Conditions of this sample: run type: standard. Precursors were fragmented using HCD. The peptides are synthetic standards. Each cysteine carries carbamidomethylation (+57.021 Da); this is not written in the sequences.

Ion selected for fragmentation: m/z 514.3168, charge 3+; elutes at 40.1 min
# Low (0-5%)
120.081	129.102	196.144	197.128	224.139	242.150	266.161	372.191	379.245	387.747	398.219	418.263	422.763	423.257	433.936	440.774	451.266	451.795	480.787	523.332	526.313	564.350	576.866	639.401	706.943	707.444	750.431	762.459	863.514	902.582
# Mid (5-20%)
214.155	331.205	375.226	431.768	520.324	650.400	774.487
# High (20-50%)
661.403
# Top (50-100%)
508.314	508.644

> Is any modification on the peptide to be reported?
None to report.

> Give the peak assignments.
ion	m/z
y3	451.266
y4	564.350
y5	661.403
y5²⁺	331.205
y6	774.487
y6²⁺	387.747
y7	902.582
y7²⁺	451.795
y8²⁺	520.324
y9²⁺	576.866
y10²⁺	650.400
y10³⁺	433.936
y11²⁺	706.943
b2	242.150
b7²⁺	440.774
b2-H2O	224.139
b3-NH3	372.191
b6-NH3	750.431
b6-H2O²⁺	375.226
b7-NH3	863.514
b7-H2O²⁺	431.768
b8-NH3²⁺	480.787
a2	214.155
precursor-H2O³⁺	508.314
precursor-NH3³⁺	508.644
int HK	266.161
int IHK	379.245
int FIH	398.219
int FIHK	526.313
immonium F	120.081
y11²⁺ isotope	707.444

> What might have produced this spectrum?
#1 QIFIHKLPLYLR - 0.99